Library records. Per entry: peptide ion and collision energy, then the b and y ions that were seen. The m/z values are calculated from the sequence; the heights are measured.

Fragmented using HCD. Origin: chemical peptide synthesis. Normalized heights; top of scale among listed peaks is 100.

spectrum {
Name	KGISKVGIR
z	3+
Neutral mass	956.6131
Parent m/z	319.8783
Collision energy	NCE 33
Product m/z	abundance	annotation
175.119	17	y1
186.124	6	b2
286.698	4	y5++
288.203	14	y2
299.208	14	b3
330.214	5	y6++
345.224	100	y3
386.240	27	b4
415.266	2	y8++
444.293	13	y4
572.388	22	y5
659.420	70	y6
}

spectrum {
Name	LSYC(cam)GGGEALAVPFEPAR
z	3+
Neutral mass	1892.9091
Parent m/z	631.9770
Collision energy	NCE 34
Product m/z	abundance	annotation
175.119	100	y1
201.123	42	b2
246.156	10	y2
343.209	12	y3
358.690	19	y6++
472.251	8	y4
619.320	19	y5
716.373	73	y6
815.441	15	y7
886.478	6	y8
895.361	14	b9
}

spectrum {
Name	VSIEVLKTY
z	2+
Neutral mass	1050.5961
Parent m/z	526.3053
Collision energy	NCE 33
Product m/z	abundance	annotation
182.081	36	y1
187.108	60	b2
283.129	28	y2
300.192	5	b3
411.224	100	y3
429.234	46	b4
433.255	6	y7++
524.308	51	y4
528.303	4	b5
623.376	62	y5
641.387	3	b6
752.419	81	y6
865.503	26	y7
870.529	7	b8
952.535	35	y8
}

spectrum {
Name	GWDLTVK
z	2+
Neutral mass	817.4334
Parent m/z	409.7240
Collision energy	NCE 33
Product m/z	abundance	annotation
147.113	46	y1
244.108	45	b2
246.181	45	y2
347.229	36	y3
359.135	6	b3
460.313	25	y4
575.340	100	y5
}

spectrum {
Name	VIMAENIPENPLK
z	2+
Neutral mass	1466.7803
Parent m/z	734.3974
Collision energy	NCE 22
Product m/z	abundance	annotation
147.113	3	y1
213.160	29	b2
344.200	11	b3
357.250	11	y3
415.237	8	b4
471.293	4	y4
527.282	2	y9++
544.280	7	b5
600.335	1	y5
628.321	23	y11++
658.323	11	b6
684.863	4	y12++
697.388	100	y6
771.407	31	b7
810.472	10	y7
924.515	18	y8
1053.557	16	y9
1111.545	3	b10
1124.595	18	y10
1255.635	23	y11
}